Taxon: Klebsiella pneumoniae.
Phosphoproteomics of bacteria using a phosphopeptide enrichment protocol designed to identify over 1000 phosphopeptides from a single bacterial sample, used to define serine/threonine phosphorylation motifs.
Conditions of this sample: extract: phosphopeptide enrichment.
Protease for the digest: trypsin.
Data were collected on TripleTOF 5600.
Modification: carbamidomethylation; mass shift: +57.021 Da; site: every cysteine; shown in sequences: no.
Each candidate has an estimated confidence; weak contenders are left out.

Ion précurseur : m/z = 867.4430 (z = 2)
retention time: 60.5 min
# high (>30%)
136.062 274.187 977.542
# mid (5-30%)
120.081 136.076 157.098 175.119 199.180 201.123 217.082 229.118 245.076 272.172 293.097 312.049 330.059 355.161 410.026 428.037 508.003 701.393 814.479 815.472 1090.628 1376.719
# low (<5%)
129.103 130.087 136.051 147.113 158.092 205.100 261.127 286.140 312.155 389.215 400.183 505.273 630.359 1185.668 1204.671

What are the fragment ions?
175.119 is y1 +R | 274.187 is y2 +V | 389.215 is y3 +D | 630.359 is y5 +QL | 701.393 is y6 +A | 814.479 is y7 +I | 977.542 is y8 +Y | 1090.628 is y9 +L | 1204.671 is y10 +N | 1376.719 is y12 +GD | 245.076 is b2 +DE | 158.092 is y1-NH3 | 217.082 is a2 | 201.123 is int. LD-CO | 229.118 is int. LD | 286.140 is int. LGD | 400.183 is int. LGDN | 136.076 is imm Y

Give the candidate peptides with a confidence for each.
1. DELGDNLYIAQLDVR, 99%

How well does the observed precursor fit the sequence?
Calculated m/z: 867.4389; error: +4.8 ppm.

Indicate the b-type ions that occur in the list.
b2.

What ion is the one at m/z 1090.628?
The m/z 1090.628 peak is y9, meaning the last 9 residues (LYIAQLDVR), charge 1+.